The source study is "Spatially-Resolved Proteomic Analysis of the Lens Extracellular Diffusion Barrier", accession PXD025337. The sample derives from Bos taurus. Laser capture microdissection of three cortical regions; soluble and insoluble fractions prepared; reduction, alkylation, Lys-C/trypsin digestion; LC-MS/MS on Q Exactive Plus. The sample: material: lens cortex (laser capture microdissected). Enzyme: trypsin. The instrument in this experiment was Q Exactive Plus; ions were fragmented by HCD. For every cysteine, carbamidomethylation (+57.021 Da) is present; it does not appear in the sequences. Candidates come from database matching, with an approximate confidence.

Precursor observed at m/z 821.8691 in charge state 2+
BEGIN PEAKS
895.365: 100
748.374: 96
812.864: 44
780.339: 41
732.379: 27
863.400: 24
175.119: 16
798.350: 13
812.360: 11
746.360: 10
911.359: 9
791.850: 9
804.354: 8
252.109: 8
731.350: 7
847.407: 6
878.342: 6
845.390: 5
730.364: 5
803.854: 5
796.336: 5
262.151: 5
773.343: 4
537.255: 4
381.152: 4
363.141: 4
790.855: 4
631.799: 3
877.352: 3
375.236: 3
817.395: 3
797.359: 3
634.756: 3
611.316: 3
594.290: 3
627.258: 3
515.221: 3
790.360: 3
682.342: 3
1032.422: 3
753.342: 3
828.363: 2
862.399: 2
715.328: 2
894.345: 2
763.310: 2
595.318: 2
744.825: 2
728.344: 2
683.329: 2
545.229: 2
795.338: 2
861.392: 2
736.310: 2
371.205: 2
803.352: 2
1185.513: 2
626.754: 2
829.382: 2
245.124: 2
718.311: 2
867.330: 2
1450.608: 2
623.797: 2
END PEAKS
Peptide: no confident match
Observed mass: 1641.724 Da